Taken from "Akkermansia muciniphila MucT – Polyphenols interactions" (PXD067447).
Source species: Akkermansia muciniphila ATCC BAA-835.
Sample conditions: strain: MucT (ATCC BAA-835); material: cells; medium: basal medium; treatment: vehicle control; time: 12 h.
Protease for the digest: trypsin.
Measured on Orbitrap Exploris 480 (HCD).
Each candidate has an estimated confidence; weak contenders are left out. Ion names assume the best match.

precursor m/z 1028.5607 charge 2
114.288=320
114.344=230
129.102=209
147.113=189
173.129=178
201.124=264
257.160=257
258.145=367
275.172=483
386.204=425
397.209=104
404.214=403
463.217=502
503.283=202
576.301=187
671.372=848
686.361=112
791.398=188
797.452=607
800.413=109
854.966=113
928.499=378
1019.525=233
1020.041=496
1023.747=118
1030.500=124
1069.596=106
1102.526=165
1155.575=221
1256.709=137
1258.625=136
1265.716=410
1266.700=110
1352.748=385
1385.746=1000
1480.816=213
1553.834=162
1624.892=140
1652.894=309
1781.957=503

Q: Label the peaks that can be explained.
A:
* 147.113 = y1 +K
* 275.172 = y2 +Q
* 404.214 = y3 +E
* 503.283 = y4 +V
* 671.372 = y6 +PA
* 800.413 = y7 +E
* 1069.596 = y9 +RI
* 1265.716 = y11 +PV
* 1352.748 = y12 +S
* 1480.816 = y13 +Q
* 797.452 = y14++ +I
* 854.966 = y15++ +D
* 928.499 = y16++ +F
* 201.124 = b2 +SL
* 463.217 = b4 +FD
* 576.301 = b5 +I
* 791.398 = b7 +QS
* 1256.709 = b11
* 1385.746 = b12 +E
* 1553.834 = b14 +PA
* 1652.894 = b15 +V
* 1781.957 = b16 +E
* 129.102 = y1-H2O
* 257.160 = y2-H2O
* 258.145 = y2-NH3
* 386.204 = y3-H2O
* 686.361 = b6-H2O
* 173.129 = a2
* 1020.041 = parent-NH3++
* 397.209 = internal-EPAV

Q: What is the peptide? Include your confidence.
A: SLFDIQSPVRIEPAVEQK
Confidence: 0.99

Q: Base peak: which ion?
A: Ion b12 is the peak at m/z 1385.746: the first 12 residues (SLFDIQSPVRIE), charge 1+.

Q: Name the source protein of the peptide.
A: Ancillary SecYEG translocon subunit/Cell division coordinator CpoB TPR domain-containing protein (Amuc_1056, B2UQZ7), residues 228 to 245.

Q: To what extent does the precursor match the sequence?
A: The calculated m/z is 1028.5573, so the error is +3.3 ppm.

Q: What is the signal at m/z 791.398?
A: Peak at m/z 791.398, assigned b7: the first 7 residues (SLFDIQS), charge 1+.